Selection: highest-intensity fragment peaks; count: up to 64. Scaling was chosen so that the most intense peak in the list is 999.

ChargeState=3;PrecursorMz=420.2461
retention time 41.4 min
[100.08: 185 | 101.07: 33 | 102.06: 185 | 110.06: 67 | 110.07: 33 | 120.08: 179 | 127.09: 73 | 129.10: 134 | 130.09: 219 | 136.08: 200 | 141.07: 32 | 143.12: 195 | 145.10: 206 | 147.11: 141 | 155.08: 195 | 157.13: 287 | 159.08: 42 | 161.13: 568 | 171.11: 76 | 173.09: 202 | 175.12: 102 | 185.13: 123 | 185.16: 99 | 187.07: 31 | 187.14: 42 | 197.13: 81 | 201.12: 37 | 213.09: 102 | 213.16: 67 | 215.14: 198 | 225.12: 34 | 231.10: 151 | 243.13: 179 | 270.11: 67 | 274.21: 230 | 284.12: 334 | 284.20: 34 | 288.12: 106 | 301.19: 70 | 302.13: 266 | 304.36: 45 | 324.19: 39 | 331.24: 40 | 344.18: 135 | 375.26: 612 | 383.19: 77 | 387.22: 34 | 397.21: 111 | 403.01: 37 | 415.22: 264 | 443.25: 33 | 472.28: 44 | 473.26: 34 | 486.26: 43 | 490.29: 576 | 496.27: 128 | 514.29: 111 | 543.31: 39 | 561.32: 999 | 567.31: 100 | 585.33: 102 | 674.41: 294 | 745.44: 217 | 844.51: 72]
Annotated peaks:
147.11,y1
490.29,y4
561.32,y5
674.41,y6
745.44,y7
159.08,b2
288.12,b3
514.29,b5
585.33,b6
129.10,y1-H2O
130.09,y1-NH3
472.28,y4-H2O
473.26,y4-NH3
543.31,y5-H2O
141.07,b2-H2O
270.11,b3-H2O
383.19,b4-H2O
496.27,b5-H2O
567.31,b6-H2O
284.12,internal AET-H2O
302.13,internal AET
344.18,internal ETI
415.22,internal LAET
102.06,imm(E)
First choice: SAELLALAETIK (prob. 99%)
Molecular formula: C56H99N13O19
Theoretical neutral mass: 1257.7180 Da
Precursor error: -1.2 ppm
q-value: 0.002
Order taken from the database: S1-A2, E9-I11

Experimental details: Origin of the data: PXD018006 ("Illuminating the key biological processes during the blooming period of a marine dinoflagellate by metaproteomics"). The biological source of the sample is Prorocentrum donghaiense. Sample details: material: cells (field phytoplankton); setting: coastal sea, dinoflagellate bloom area; extract: tryptic peptides, high-pH reversed-phase fraction. Digestion protease: trypsin. Spectra were acquired by HCD fragmentation; the instrument was Q Exactive HF.